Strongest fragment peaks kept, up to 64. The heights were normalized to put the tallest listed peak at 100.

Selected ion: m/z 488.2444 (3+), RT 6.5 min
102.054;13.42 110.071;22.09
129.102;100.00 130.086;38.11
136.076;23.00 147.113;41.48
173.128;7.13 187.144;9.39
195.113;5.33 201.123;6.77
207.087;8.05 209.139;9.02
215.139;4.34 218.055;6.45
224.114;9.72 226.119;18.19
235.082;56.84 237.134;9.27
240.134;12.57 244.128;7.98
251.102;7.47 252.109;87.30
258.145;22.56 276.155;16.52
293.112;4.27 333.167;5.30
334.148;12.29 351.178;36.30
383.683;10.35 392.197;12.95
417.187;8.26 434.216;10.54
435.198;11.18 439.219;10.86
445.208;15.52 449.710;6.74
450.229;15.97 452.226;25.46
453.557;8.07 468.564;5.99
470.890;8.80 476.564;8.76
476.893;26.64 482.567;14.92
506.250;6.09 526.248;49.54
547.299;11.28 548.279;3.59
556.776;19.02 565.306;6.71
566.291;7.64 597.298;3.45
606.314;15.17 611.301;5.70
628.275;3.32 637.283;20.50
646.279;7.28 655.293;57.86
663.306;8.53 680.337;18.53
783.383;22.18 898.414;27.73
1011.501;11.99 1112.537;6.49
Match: NHVTLDKESYEK
Certainty: very high
Alternatives: none in contention
Mods: none | Chemical formula: C63H99N17O23 | Monoisotopic mass: 1461.7100 Da | Error: +1.0 ppm | Explained intensity: 86% | Cleavages seen: 11 of 11 | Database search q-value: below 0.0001 | From protein: Uncharacterized protein (SMACR_06292, A0A8S8ZWH9) | Protein positions: 101-112 | Species: Sordaria macrospora | Precursor neutral mass: 1461.711 Da
Fragment annotation:
102.054;13.42[Imm-E] 110.071;22.09[Imm-H]
129.102;100.00[y1-H2O] 130.086;38.11[y1-NH3]
136.076;23.00[Imm-Y] 147.113;41.48[y1]
173.128;7.13[int VT-CO] 187.144;9.39[int TL-CO]
195.113;5.33[unassigned] 201.123;6.77[int VT]
207.087;8.05[unassigned] 209.139;9.02[int HV-CO]
215.139;4.34[int TL] 218.055;6.45[unassigned]
224.114;9.72[a2] 226.119;18.19[unassigned]
235.082;56.84[b2-NH3] 237.134;9.27[int HV]
240.134;12.57[unassigned] 244.128;7.98[int DK]
251.102;7.47[int SY] 252.109;87.30[b2]
258.145;22.56[y2-H2O] 276.155;16.52[y2]
293.112;4.27[int YE] 333.167;5.30[b3-H2O]
334.148;12.29[b3-NH3] 351.178;36.30[b3]
383.683;10.35[y6-NH3++] 392.197;12.95[y6++]
417.187;8.26[unassigned] 434.216;10.54[b4-H2O]
435.198;11.18[b4-NH3] 439.219;10.86[y3]
445.208;15.52[unassigned] 449.710;6.74[y7++]
450.229;15.97[y11+++] 452.226;25.46[b4]
453.557;8.07[unassigned] 468.564;5.99[unassigned]
470.890;8.80[unassigned] 476.564;8.76[unassigned]
476.893;26.64[unassigned] 482.567;14.92[precursor-NH3+++]
506.250;6.09[y8++] 526.248;49.54[y4]
547.299;11.28[b5-H2O] 548.279;3.59[b5-NH3]
556.776;19.02[y9++] 565.306;6.71[b5]
566.291;7.64[unassigned] 597.298;3.45[y10-H2O++]
606.314;15.17[y10++] 611.301;5.70[unassigned]
628.275;3.32[unassigned] 637.283;20.50[y5-H2O]
646.279;7.28[unassigned] 655.293;57.86[y5]
663.306;8.53[b6-NH3] 680.337;18.53[b6]
783.383;22.18[y6] 898.414;27.73[y7]
1011.501;11.99[y8] 1112.537;6.49[y9]

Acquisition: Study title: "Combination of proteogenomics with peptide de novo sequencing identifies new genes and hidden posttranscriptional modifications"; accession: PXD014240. The sample was prepared from Sordaria macrospora. Protein cleavage by trypsin.